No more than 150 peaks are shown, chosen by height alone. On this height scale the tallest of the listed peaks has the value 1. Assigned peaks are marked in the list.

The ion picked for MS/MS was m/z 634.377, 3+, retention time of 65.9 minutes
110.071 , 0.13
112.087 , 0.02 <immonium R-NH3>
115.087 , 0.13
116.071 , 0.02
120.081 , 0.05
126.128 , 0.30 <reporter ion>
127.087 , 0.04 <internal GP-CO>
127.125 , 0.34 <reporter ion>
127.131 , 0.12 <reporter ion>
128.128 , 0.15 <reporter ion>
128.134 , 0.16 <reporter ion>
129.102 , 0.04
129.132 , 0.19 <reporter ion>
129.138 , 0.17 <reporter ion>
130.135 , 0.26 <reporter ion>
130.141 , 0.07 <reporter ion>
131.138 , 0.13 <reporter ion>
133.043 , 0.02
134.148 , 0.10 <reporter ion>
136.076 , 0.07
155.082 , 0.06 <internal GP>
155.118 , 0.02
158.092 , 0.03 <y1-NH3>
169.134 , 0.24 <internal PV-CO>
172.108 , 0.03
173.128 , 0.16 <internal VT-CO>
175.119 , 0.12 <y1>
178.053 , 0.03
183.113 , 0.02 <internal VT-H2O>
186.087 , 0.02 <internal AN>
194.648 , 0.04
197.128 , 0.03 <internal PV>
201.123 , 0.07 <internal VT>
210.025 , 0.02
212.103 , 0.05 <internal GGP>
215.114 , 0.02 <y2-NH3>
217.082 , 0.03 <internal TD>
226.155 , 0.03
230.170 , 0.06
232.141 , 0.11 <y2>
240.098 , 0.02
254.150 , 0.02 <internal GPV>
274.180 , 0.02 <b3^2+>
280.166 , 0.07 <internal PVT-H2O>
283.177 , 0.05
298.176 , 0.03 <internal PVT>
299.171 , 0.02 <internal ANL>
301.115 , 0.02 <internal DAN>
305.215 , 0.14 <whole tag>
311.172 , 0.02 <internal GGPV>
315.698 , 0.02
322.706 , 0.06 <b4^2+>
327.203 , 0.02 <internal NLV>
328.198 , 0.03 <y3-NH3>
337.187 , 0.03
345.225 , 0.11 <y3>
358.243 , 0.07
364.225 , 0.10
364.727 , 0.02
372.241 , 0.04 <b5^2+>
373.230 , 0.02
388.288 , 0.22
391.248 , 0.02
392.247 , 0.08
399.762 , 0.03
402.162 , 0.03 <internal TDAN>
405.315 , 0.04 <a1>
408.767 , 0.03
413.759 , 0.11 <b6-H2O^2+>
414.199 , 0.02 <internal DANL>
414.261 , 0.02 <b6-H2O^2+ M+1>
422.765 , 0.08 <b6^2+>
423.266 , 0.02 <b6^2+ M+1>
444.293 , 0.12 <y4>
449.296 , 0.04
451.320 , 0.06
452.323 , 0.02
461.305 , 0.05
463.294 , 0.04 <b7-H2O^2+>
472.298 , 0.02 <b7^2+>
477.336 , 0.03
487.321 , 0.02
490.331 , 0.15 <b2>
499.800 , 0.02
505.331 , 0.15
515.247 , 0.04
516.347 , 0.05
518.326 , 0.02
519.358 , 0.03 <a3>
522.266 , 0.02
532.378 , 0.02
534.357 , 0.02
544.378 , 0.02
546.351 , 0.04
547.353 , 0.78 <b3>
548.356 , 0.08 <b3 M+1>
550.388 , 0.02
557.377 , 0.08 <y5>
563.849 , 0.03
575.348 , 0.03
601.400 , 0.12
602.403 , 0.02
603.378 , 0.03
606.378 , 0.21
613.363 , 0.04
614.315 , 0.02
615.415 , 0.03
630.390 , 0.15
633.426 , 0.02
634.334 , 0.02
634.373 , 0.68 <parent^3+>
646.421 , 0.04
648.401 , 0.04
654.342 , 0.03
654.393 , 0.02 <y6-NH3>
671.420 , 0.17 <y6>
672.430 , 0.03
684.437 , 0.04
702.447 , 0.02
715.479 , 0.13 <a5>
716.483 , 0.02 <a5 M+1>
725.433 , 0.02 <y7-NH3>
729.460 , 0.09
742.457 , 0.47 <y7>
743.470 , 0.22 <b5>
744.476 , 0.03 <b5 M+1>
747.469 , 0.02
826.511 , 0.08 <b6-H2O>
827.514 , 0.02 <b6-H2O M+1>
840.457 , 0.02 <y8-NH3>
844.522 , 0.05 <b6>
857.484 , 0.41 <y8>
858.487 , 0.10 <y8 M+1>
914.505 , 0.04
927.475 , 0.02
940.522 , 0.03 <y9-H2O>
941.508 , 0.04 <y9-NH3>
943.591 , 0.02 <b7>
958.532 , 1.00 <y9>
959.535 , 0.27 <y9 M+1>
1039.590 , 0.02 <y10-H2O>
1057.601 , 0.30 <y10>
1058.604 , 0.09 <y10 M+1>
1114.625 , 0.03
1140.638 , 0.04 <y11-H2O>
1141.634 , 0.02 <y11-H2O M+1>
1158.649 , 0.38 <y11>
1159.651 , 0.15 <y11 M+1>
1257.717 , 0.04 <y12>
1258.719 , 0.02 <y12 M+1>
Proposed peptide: K[+304.2071]GGPVTVTDANLVLGR
Assignment confidence: 90%
Also possible: [+304.2071]-KGGPVTVTDANLVLGR (5%)
The fragments leave the site open.
PTMs: a TMTpro tag on K1
Elemental formula: C77[13C]7H146N22[15N]2O25
Calculated monoisotopic mass: 1900.1067 Da
Intensity explained: 76%
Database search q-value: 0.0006
Order not shown by the fragments: K1-G2

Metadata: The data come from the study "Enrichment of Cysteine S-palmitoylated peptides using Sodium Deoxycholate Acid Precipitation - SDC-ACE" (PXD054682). The study's record names Acyrthosiphon pisum and Mus musculus. Digestion enzyme: trypsin. Fragmentation type: HCD.